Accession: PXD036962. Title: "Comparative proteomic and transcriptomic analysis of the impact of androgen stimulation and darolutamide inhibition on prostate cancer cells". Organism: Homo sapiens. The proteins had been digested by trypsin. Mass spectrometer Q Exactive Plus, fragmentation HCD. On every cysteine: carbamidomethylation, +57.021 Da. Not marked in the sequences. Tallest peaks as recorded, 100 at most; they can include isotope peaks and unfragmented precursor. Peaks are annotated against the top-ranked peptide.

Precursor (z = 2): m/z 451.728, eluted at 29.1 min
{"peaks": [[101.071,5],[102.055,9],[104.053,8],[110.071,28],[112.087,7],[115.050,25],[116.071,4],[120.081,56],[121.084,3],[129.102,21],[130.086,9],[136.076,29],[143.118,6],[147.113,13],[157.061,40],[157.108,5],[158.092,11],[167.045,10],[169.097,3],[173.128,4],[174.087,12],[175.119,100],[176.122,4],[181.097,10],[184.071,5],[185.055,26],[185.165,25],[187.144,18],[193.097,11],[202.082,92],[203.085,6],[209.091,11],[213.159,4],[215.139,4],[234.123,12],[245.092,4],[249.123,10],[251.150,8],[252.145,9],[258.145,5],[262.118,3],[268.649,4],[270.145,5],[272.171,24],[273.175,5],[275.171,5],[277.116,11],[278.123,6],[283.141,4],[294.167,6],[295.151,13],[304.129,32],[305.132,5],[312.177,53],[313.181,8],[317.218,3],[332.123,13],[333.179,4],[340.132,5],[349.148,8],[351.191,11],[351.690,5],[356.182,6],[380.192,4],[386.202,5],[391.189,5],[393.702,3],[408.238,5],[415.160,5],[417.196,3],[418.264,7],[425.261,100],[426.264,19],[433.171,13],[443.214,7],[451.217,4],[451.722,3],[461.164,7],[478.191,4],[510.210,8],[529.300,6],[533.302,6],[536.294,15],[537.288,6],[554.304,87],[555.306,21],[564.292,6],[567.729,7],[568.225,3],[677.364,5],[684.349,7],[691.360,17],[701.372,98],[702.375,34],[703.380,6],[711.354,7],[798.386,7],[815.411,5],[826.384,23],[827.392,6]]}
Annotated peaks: 175.12 [y1], 312.18 [y2], 425.26 [y3], 554.30 [y4], 701.37 [y5], 351.19 [y5++], 815.41 [y6], 202.08 [b2], 349.15 [b3], 478.19 [b4], 157.11 [y1-H2O], 158.09 [y1-NH3], 294.17 [y2-H2O], 295.15 [y2-NH3], 408.24 [y3-NH3], 536.29 [y4-H2O], 268.65 [y4-H2O++], 684.35 [y5-NH3], 798.39 [y6-NH3], 184.07 [b2-H2O], 185.06 [b2-NH3], 332.12 [b3-NH3], 461.16 [b4-NH3], 174.09 [a2], 443.21 [parent-NH3++], 234.12 [int(NF-CO)], 249.12 [int(FE-CO)], 251.15 [int(IH)], 262.12 [int(NF)], 277.12 [int(FE)], 380.19 [int(EIH)], 102.06 [Imm-E], 110.07 [Imm-H], 112.09 [Imm-R-NH3], 120.08 [Imm-F], 121.08 [Imm-F 13C], 176.12 [y1 13C], 203.09 [b2 13C], 313.18 [y2 13C], 351.69 [y5++ 13C], 426.26 [y3 13C], 555.31 [y4 13C], 702.38 [y5 13C], 703.38 [y5 13C2]
Top hit: SNFEIHR
Chance of being right: 99%
PTMs: none | Elemental formula: C39H59N13O12 | Calculated mass: 901.4406 Da | Matched intensity: 64% | Protein match: Zinc finger protein 761 (ZNF761, Q86XN6) | Residues: 423-429 | Measured neutral mass: 901.441 Da | Order not shown by the fragments: none